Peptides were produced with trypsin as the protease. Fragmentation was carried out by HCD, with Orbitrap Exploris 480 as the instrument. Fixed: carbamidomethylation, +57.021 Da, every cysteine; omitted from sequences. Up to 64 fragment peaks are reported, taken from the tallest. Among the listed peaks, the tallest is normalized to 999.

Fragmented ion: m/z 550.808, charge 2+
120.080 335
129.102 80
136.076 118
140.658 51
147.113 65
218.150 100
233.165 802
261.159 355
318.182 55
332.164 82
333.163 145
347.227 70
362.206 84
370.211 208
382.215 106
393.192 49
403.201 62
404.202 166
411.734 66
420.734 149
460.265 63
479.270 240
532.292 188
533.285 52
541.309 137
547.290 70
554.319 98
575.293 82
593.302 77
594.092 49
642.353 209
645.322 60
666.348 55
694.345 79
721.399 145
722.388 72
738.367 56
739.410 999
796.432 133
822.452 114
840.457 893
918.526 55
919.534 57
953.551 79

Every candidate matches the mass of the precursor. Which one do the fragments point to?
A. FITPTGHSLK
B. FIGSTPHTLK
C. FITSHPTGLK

The answer is A. Matched b and y fragment ions: 11 for A, 6 for B and 8 for C.

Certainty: high
Fragment ions:
120.080 → imm. F
129.102 → y1-H2O+
147.113 → y1+
233.165 → a2+
261.159 → b2+
347.227 → y3+
362.206 → b3+
370.211 → y7++
411.734 → y8-H2O++
420.734 → y8++
541.309 → y5+
593.302 → PTGHSL internal
642.353 → y6+
721.399 → y7-H2O+
722.388 → y7-NH3+
739.410 → y7+
822.452 → y8-H2O+
840.457 → y8+
953.551 → y9+